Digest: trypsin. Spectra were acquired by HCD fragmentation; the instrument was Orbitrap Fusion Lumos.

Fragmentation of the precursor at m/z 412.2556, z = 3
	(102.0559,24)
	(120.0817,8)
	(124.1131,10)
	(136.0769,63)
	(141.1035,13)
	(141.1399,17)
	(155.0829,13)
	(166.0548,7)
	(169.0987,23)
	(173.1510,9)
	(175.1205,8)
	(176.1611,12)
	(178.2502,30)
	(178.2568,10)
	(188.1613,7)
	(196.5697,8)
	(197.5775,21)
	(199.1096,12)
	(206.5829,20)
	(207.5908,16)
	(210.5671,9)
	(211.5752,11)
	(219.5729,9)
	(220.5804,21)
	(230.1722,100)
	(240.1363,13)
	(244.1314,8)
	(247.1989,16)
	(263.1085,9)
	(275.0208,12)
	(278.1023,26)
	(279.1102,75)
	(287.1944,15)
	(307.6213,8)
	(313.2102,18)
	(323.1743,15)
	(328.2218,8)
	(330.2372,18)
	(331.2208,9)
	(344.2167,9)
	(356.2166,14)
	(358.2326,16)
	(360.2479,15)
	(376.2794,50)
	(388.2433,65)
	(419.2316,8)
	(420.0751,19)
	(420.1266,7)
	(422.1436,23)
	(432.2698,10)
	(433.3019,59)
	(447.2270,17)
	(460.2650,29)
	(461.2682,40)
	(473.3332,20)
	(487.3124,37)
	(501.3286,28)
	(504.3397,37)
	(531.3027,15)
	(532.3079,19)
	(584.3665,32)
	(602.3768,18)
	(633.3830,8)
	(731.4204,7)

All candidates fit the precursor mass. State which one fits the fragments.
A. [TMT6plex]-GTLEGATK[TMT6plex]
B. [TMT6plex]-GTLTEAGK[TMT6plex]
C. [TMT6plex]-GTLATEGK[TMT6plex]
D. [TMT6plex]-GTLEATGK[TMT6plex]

Candidate B. Matched b and y ions by option: 4 for A, 9 for B, 5 for C and 5 for D.

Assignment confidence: very strong, 99%
Peak labels: imm E (102.06), cleaved tag (230.17), b1 (287.19), a2 (360.25), y1 (376.28), b2 (388.24), y2 (433.30), a3 (473.33), y3-NH3 (487.31), b3 (501.33), y3 (504.34), b4-H2O (584.37), b4 (602.38), y4 (633.38), b5 (731.42)